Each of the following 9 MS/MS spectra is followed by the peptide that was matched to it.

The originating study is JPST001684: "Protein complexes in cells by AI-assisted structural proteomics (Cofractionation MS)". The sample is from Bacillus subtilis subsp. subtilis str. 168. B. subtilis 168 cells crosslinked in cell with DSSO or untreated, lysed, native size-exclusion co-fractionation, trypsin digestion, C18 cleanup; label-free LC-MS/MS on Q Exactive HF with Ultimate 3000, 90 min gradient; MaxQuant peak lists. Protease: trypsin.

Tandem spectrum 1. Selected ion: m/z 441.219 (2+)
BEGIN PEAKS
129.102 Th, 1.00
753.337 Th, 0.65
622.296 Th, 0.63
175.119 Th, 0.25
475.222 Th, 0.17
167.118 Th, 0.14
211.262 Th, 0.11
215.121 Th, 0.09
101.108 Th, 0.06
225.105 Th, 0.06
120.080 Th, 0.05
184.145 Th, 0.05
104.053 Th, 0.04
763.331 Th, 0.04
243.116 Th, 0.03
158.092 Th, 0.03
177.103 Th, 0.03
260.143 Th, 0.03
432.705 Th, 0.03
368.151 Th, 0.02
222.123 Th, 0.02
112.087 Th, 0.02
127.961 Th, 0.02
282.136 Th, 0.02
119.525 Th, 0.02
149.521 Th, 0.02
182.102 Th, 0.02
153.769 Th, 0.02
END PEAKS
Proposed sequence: KMFGQDR (prob. 99%)
What each peak is:
BEGIN PEAKS
129.102 Th, 1.00 "?"
753.337 Th, 0.65 "y6"
622.296 Th, 0.63 "y5"
175.119 Th, 0.25 "y1"
475.222 Th, 0.17 "y4"
167.118 Th, 0.14 "?"
211.262 Th, 0.11 "?"
215.121 Th, 0.09 "?"
101.108 Th, 0.06 "a1"
225.105 Th, 0.06 "?"
120.080 Th, 0.05 "imm F"
184.145 Th, 0.05 "?"
104.053 Th, 0.04 "imm M"
763.331 Th, 0.04 "?"
243.116 Th, 0.03 "b2-NH3"
158.092 Th, 0.03 "y1-NH3"
177.103 Th, 0.03 "?"
260.143 Th, 0.03 "b2"
432.705 Th, 0.03 "prec-NH3++"
368.151 Th, 0.02 "?"
222.123 Th, 0.02 "?"
112.087 Th, 0.02 "imm R-NH3"
127.961 Th, 0.02 "?"
282.136 Th, 0.02 "?"
119.525 Th, 0.02 "?"
149.521 Th, 0.02 "?"
182.102 Th, 0.02 "?"
153.769 Th, 0.02 "?"
END PEAKS

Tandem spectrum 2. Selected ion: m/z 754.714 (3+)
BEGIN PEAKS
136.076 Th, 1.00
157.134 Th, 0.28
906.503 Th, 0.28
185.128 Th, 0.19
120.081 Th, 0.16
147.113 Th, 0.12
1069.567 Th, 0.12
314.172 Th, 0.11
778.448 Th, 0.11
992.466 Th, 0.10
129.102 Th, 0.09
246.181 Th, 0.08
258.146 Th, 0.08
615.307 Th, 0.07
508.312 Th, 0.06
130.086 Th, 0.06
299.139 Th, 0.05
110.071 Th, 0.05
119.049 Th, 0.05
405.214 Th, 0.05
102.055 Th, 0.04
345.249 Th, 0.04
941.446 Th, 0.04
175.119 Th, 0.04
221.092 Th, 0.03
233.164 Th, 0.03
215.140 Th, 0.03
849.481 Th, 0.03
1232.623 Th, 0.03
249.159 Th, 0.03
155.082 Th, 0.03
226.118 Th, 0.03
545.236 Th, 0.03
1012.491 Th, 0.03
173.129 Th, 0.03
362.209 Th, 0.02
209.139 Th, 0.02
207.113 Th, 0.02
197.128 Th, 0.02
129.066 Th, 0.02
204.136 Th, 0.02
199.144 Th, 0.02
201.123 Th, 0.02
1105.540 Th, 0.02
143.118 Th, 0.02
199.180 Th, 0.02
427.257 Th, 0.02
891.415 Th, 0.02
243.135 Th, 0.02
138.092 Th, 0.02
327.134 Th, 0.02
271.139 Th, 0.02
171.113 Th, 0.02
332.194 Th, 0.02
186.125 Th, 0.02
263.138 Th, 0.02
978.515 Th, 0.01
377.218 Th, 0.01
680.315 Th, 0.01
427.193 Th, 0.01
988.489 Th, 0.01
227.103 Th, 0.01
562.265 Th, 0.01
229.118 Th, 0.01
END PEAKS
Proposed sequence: ALELDSSAATAYYGAGNVYVVK (prob. 99%)
What each peak is:
BEGIN PEAKS
136.076 Th, 1.00 "imm Y"
157.134 Th, 0.28 "a2"
906.503 Th, 0.28 "y9"
185.128 Th, 0.19 "b2"
120.081 Th, 0.16 "?"
147.113 Th, 0.12 "y1"
1069.567 Th, 0.12 "y10"
314.172 Th, 0.11 "b3"
778.448 Th, 0.11 "y7"
992.466 Th, 0.10 "?"
129.102 Th, 0.09 "y1-H2O"
246.181 Th, 0.08 "y2"
258.146 Th, 0.08 "?"
615.307 Th, 0.07 "?"
508.312 Th, 0.06 "y4"
130.086 Th, 0.06 "y1-NH3"
299.139 Th, 0.05 "internal-YY-CO"
110.071 Th, 0.05 "?"
119.049 Th, 0.05 "?"
405.214 Th, 0.05 "?"
102.055 Th, 0.04 "imm E"
345.249 Th, 0.04 "y3"
941.446 Th, 0.04 "?"
175.119 Th, 0.04 "?"
221.092 Th, 0.03 "internal-YG"
233.164 Th, 0.03 "?"
215.140 Th, 0.03 "internal-LE-CO"
849.481 Th, 0.03 "y8"
1232.623 Th, 0.03 "y11"
249.159 Th, 0.03 "?"
155.082 Th, 0.03 "?"
226.118 Th, 0.03 "?"
545.236 Th, 0.03 "?"
1012.491 Th, 0.03 "b11-H2O"
173.129 Th, 0.03 "y3++"
362.209 Th, 0.02 "internal-VYV"
209.139 Th, 0.02 "?"
207.113 Th, 0.02 "?"
197.128 Th, 0.02 "?"
129.066 Th, 0.02 "internal-GA"
204.136 Th, 0.02 "?"
199.144 Th, 0.02 "internal-VV"
201.123 Th, 0.02 "internal-LD-CO"
1105.540 Th, 0.02 "?"
143.118 Th, 0.02 "?"
199.180 Th, 0.02 "?"
427.257 Th, 0.02 "b4"
891.415 Th, 0.02 "?"
243.135 Th, 0.02 "internal-LE"
138.092 Th, 0.02 "?"
327.134 Th, 0.02 "internal-YY"
271.139 Th, 0.02 "internal-GNV"
171.113 Th, 0.02 "?"
332.194 Th, 0.02 "?"
186.125 Th, 0.02 "?"
263.138 Th, 0.02 "internal-VY"
978.515 Th, 0.01 "?"
377.218 Th, 0.01 "?"
680.315 Th, 0.01 "?"
427.193 Th, 0.01 "?"
988.489 Th, 0.01 "?"
227.103 Th, 0.01 "?"
562.265 Th, 0.01 "?"
229.118 Th, 0.01 "internal-LD"
END PEAKS

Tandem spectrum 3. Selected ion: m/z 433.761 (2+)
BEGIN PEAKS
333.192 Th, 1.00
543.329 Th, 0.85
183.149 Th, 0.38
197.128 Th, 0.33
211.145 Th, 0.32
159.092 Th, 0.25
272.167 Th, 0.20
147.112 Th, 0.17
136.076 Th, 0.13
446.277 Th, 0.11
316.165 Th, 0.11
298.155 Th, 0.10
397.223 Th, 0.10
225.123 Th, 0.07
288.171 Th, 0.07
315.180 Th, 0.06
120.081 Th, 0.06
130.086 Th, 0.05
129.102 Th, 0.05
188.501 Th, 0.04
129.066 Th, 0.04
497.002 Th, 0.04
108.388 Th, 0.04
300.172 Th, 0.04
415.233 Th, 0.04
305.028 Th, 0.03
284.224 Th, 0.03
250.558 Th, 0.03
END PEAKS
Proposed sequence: [Gln->pyro-Glu]-QIVPIWK (prob. 99%)
What each peak is:
BEGIN PEAKS
333.192 Th, 1.00 "y2"
543.329 Th, 0.85 "y4"
183.149 Th, 0.38 "internal-PI-CO"
197.128 Th, 0.33 "a2"
211.145 Th, 0.32 "internal-PI"
159.092 Th, 0.25 "imm W"
272.167 Th, 0.20 "y4++"
147.112 Th, 0.17 "y1"
136.076 Th, 0.13 "?"
446.277 Th, 0.11 "y3"
316.165 Th, 0.11 "y2-NH3"
298.155 Th, 0.10 "?"
397.223 Th, 0.10 "internal-PIW"
225.123 Th, 0.07 "b2"
288.171 Th, 0.07 "?"
315.180 Th, 0.06 "y2-H2O"
120.081 Th, 0.06 "?"
130.086 Th, 0.05 "y1-NH3"
129.102 Th, 0.05 "y1-H2O"
188.501 Th, 0.04 "?"
129.066 Th, 0.04 "?"
497.002 Th, 0.04 "?"
108.388 Th, 0.04 "?"
300.172 Th, 0.04 "internal-IW"
415.233 Th, 0.04 "?"
305.028 Th, 0.03 "?"
284.224 Th, 0.03 "?"
250.558 Th, 0.03 "?"
END PEAKS

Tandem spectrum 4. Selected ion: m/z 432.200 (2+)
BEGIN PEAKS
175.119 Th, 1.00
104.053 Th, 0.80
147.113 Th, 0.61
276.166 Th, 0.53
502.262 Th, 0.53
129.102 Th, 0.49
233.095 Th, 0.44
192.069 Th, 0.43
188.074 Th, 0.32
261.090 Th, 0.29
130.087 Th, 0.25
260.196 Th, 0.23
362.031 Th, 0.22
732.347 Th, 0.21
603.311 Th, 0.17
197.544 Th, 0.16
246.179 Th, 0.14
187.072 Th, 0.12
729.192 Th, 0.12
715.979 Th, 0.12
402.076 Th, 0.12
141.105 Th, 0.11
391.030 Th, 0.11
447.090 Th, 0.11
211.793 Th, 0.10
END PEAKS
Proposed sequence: METPETR (prob. 99%)
What each peak is:
BEGIN PEAKS
175.119 Th, 1.00 "y1"
104.053 Th, 0.80 "imm M"
147.113 Th, 0.61 "?"
276.166 Th, 0.53 "y2"
502.262 Th, 0.53 "y4"
129.102 Th, 0.49 "?"
233.095 Th, 0.44 "a2"
192.069 Th, 0.43 "?"
188.074 Th, 0.32 "?"
261.090 Th, 0.29 "b2"
130.087 Th, 0.25 "?"
260.196 Th, 0.23 "?"
362.031 Th, 0.22 "?"
732.347 Th, 0.21 "y6"
603.311 Th, 0.17 "y5"
197.544 Th, 0.16 "?"
246.179 Th, 0.14 "?"
187.072 Th, 0.12 "?"
729.192 Th, 0.12 "?"
715.979 Th, 0.12 "?"
402.076 Th, 0.12 "?"
141.105 Th, 0.11 "?"
391.030 Th, 0.11 "?"
447.090 Th, 0.11 "?"
211.793 Th, 0.10 "?"
END PEAKS

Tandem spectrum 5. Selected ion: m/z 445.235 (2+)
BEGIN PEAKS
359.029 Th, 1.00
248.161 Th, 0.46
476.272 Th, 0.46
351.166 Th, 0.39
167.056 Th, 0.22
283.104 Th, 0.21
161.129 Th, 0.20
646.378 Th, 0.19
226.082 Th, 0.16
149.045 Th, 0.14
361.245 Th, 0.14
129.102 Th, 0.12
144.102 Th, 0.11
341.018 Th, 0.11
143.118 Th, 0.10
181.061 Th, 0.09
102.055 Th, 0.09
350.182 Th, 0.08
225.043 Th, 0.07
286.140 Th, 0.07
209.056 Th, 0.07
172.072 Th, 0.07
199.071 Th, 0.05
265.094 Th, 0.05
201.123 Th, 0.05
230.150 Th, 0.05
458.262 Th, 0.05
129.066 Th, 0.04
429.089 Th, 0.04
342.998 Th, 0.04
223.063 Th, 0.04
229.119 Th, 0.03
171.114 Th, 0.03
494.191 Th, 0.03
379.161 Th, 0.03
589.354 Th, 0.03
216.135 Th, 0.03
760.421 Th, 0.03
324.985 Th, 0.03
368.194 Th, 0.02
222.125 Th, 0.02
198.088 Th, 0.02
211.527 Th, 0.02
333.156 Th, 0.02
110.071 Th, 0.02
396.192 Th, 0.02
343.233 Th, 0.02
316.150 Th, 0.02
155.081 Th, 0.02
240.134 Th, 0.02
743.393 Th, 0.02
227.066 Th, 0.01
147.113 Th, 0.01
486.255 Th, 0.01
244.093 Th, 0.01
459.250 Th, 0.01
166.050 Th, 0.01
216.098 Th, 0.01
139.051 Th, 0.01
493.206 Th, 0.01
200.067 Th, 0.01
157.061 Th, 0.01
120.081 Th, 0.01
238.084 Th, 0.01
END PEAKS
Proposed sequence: ENGLSIEK (prob. 99%)
What each peak is:
BEGIN PEAKS
359.029 Th, 1.00 "?"
248.161 Th, 0.46 "?"
476.272 Th, 0.46 "y4"
351.166 Th, 0.39 "?"
167.056 Th, 0.22 "?"
283.104 Th, 0.21 "b3-H2O"
161.129 Th, 0.20 "?"
646.378 Th, 0.19 "y6"
226.082 Th, 0.16 "b2-H2O"
149.045 Th, 0.14 "?"
361.245 Th, 0.14 "?"
129.102 Th, 0.12 "y1-H2O"
144.102 Th, 0.11 "?"
341.018 Th, 0.11 "?"
143.118 Th, 0.10 "?"
181.061 Th, 0.09 "?"
102.055 Th, 0.09 "a1"
350.182 Th, 0.08 "?"
225.043 Th, 0.07 "?"
286.140 Th, 0.07 "?"
209.056 Th, 0.07 "?"
172.072 Th, 0.07 "?"
199.071 Th, 0.05 "?"
265.094 Th, 0.05 "?"
201.123 Th, 0.05 "?"
230.150 Th, 0.05 "?"
458.262 Th, 0.05 "y4-H2O"
129.066 Th, 0.04 "?"
429.089 Th, 0.04 "?"
342.998 Th, 0.04 "?"
223.063 Th, 0.04 "?"
229.119 Th, 0.03 "?"
171.114 Th, 0.03 "?"
494.191 Th, 0.03 "?"
379.161 Th, 0.03 "?"
589.354 Th, 0.03 "y5"
216.135 Th, 0.03 "?"
760.421 Th, 0.03 "y7"
324.985 Th, 0.03 "?"
368.194 Th, 0.02 "?"
222.125 Th, 0.02 "?"
198.088 Th, 0.02 "?"
211.527 Th, 0.02 "?"
333.156 Th, 0.02 "?"
110.071 Th, 0.02 "?"
396.192 Th, 0.02 "b4-H2O"
343.233 Th, 0.02 "?"
316.150 Th, 0.02 "?"
155.081 Th, 0.02 "?"
240.134 Th, 0.02 "?"
743.393 Th, 0.02 "y7-NH3"
227.066 Th, 0.01 "b2-NH3"
147.113 Th, 0.01 "y1"
486.255 Th, 0.01 "?"
244.093 Th, 0.01 "b2"
459.250 Th, 0.01 "y4-NH3"
166.050 Th, 0.01 "?"
216.098 Th, 0.01 "a2"
139.051 Th, 0.01 "?"
493.206 Th, 0.01 "?"
200.067 Th, 0.01 "?"
157.061 Th, 0.01 "?"
120.081 Th, 0.01 "?"
238.084 Th, 0.01 "?"
END PEAKS

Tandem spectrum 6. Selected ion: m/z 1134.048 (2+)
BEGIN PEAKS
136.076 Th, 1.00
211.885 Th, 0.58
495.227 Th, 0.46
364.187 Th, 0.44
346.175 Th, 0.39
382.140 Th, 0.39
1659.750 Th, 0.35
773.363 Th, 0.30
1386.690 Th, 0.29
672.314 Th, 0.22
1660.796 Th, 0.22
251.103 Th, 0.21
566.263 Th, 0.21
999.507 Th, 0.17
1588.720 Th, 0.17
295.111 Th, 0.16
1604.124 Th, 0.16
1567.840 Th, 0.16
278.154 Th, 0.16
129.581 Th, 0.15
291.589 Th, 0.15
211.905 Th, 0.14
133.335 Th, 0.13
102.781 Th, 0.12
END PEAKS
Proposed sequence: ISYMLADSAAAC[+71.0371]LLTHQEMK (prob. 90%)
What each peak is:
BEGIN PEAKS
136.076 Th, 1.00 "imm Y"
211.885 Th, 0.58 "?"
495.227 Th, 0.46 "b4"
364.187 Th, 0.44 "b3"
346.175 Th, 0.39 "b3-H2O"
382.140 Th, 0.39 "internal-SYM"
1659.750 Th, 0.35 "?"
773.363 Th, 0.30 "y6"
1386.690 Th, 0.29 "y12"
672.314 Th, 0.22 "y5"
1660.796 Th, 0.22 "?"
251.103 Th, 0.21 "internal-SY"
566.263 Th, 0.21 "?"
999.507 Th, 0.17 "?"
1588.720 Th, 0.17 "?"
295.111 Th, 0.16 "internal-YM"
1604.124 Th, 0.16 "?"
1567.840 Th, 0.16 "?"
278.154 Th, 0.16 "y2"
129.581 Th, 0.15 "?"
291.589 Th, 0.15 "?"
211.905 Th, 0.14 "?"
133.335 Th, 0.13 "?"
102.781 Th, 0.12 "?"
END PEAKS

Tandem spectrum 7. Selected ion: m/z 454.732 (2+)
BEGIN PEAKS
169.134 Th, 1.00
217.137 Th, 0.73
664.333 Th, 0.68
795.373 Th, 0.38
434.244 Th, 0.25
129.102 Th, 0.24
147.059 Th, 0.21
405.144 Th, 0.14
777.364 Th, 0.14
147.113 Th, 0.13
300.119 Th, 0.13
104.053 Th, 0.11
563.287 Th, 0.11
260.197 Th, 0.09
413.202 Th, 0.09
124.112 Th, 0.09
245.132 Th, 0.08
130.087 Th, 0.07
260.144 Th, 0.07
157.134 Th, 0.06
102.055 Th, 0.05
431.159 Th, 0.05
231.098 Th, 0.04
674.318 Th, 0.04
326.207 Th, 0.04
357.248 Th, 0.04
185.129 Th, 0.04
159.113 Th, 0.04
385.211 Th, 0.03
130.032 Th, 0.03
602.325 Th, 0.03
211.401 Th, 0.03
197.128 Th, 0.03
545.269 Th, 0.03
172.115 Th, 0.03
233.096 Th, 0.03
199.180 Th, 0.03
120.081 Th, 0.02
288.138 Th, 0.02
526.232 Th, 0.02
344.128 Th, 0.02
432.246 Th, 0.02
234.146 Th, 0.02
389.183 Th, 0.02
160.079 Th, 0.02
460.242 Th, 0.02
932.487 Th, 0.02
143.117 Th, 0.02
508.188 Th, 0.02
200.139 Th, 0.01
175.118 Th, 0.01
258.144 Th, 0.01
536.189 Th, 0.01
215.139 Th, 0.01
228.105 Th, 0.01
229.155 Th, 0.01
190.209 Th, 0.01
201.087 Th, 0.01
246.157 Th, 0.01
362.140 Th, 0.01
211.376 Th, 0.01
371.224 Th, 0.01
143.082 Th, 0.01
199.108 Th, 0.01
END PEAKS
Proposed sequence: IMTEC[+71.0371]IK (prob. 90%)
What each peak is:
BEGIN PEAKS
169.134 Th, 1.00 "?"
217.137 Th, 0.73 "a2"
664.333 Th, 0.68 "y5"
795.373 Th, 0.38 "y6"
434.244 Th, 0.25 "y3"
129.102 Th, 0.24 "y1-H2O"
147.059 Th, 0.21 "?"
405.144 Th, 0.14 "internal-TEC[+71.0371]"
777.364 Th, 0.14 "y6-H2O"
147.113 Th, 0.13 "y1"
300.119 Th, 0.13 "?"
104.053 Th, 0.11 "imm M"
563.287 Th, 0.11 "y4"
260.197 Th, 0.09 "y2"
413.202 Th, 0.09 "?"
124.112 Th, 0.09 "?"
245.132 Th, 0.08 "b2"
130.087 Th, 0.07 "y1-NH3"
260.144 Th, 0.07 "internal-C[+71.0371]I-CO"
157.134 Th, 0.06 "?"
102.055 Th, 0.05 "imm E"
431.159 Th, 0.05 "?"
231.098 Th, 0.04 "internal-TE"
674.318 Th, 0.04 "?"
326.207 Th, 0.04 "?"
357.248 Th, 0.04 "?"
185.129 Th, 0.04 "?"
159.113 Th, 0.04 "?"
385.211 Th, 0.03 "?"
130.032 Th, 0.03 "?"
602.325 Th, 0.03 "?"
211.401 Th, 0.03 "?"
197.128 Th, 0.03 "?"
545.269 Th, 0.03 "?"
172.115 Th, 0.03 "?"
233.096 Th, 0.03 "internal-MT"
199.180 Th, 0.03 "?"
120.081 Th, 0.02 "?"
288.138 Th, 0.02 "internal-C[+71.0371]I"
526.232 Th, 0.02 "?"
344.128 Th, 0.02 "internal-MTE-H2O"
432.246 Th, 0.02 "?"
234.146 Th, 0.02 "?"
389.183 Th, 0.02 "y6-H2O++"
160.079 Th, 0.02 "?"
460.242 Th, 0.02 "?"
932.487 Th, 0.02 "?"
143.117 Th, 0.02 "?"
508.188 Th, 0.02 "?"
200.139 Th, 0.01 "?"
175.118 Th, 0.01 "?"
258.144 Th, 0.01 "?"
536.189 Th, 0.01 "?"
215.139 Th, 0.01 "?"
228.105 Th, 0.01 "?"
229.155 Th, 0.01 "?"
190.209 Th, 0.01 "?"
201.087 Th, 0.01 "?"
246.157 Th, 0.01 "?"
362.140 Th, 0.01 "internal-MTE"
211.376 Th, 0.01 "?"
371.224 Th, 0.01 "?"
143.082 Th, 0.01 "?"
199.108 Th, 0.01 "?"
END PEAKS

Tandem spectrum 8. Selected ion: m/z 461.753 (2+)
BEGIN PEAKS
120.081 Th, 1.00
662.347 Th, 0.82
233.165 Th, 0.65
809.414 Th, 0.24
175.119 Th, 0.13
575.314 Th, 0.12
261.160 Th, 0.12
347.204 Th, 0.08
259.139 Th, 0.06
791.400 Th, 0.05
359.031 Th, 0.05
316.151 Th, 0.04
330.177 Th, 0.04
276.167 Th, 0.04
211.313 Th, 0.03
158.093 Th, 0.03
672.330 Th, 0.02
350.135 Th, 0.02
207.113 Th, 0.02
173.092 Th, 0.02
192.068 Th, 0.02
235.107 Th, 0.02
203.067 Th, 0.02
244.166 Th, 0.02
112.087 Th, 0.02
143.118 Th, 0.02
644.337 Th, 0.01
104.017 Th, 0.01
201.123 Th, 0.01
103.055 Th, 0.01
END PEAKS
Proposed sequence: LFSDIATR (prob. 99%)
What each peak is:
BEGIN PEAKS
120.081 Th, 1.00 "imm F"
662.347 Th, 0.82 "y6"
233.165 Th, 0.65 "a2"
809.414 Th, 0.24 "y7"
175.119 Th, 0.13 "y1"
575.314 Th, 0.12 "y5"
261.160 Th, 0.12 "b2"
347.204 Th, 0.08 "y3"
259.139 Th, 0.06 "y2-NH3"
791.400 Th, 0.05 "y7-H2O"
359.031 Th, 0.05 "?"
316.151 Th, 0.04 "internal-SDI"
330.177 Th, 0.04 "b3-H2O"
276.167 Th, 0.04 "y2"
211.313 Th, 0.03 "?"
158.093 Th, 0.03 "y1-NH3"
672.330 Th, 0.02 "?"
350.135 Th, 0.02 "internal-FSD"
207.113 Th, 0.02 "internal-FS-CO"
173.092 Th, 0.02 "internal-AT"
192.068 Th, 0.02 "?"
235.107 Th, 0.02 "internal-FS"
203.067 Th, 0.02 "internal-SD"
244.166 Th, 0.02 "?"
112.087 Th, 0.02 "imm R-NH3"
143.118 Th, 0.02 "?"
644.337 Th, 0.01 "y6-H2O"
104.017 Th, 0.01 "?"
201.123 Th, 0.01 "?"
103.055 Th, 0.01 "?"
END PEAKS

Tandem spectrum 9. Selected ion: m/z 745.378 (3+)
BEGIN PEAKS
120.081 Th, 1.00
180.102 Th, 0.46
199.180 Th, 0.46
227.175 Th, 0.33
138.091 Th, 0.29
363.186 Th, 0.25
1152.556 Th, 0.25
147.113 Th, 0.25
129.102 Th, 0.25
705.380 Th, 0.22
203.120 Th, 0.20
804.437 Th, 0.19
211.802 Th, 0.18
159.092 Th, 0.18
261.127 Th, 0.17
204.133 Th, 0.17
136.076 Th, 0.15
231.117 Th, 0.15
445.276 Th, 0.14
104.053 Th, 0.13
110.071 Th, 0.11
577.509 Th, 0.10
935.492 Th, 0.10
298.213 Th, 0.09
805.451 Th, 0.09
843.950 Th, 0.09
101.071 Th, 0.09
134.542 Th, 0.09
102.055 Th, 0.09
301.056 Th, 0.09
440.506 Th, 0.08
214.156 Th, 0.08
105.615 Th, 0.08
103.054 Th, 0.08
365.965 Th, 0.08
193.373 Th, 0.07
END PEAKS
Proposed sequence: IM[Oxidation]IAGHLDEVGFMVTQITDK (prob. 90%)
What each peak is:
BEGIN PEAKS
120.081 Th, 1.00 "imm F"
180.102 Th, 0.46 "?"
199.180 Th, 0.46 "?"
227.175 Th, 0.33 "?"
138.091 Th, 0.29 "?"
363.186 Th, 0.25 "y3"
1152.556 Th, 0.25 "b11"
147.113 Th, 0.25 "y1"
129.102 Th, 0.25 "y1-H2O"
705.380 Th, 0.22 "y6"
203.120 Th, 0.20 "?"
804.437 Th, 0.19 "y7"
211.802 Th, 0.18 "?"
159.092 Th, 0.18 "?"
261.127 Th, 0.17 "b2"
204.133 Th, 0.17 "?"
136.076 Th, 0.15 "?"
231.117 Th, 0.15 "?"
445.276 Th, 0.14 "?"
104.053 Th, 0.13 "imm M"
110.071 Th, 0.11 "imm H"
577.509 Th, 0.10 "?"
935.492 Th, 0.10 "y8"
298.213 Th, 0.09 "?"
805.451 Th, 0.09 "?"
843.950 Th, 0.09 "?"
101.071 Th, 0.09 "imm Q"
134.542 Th, 0.09 "?"
102.055 Th, 0.09 "imm E"
301.056 Th, 0.09 "?"
440.506 Th, 0.08 "?"
214.156 Th, 0.08 "?"
105.615 Th, 0.08 "?"
103.054 Th, 0.08 "?"
365.965 Th, 0.08 "?"
193.373 Th, 0.07 "?"
END PEAKS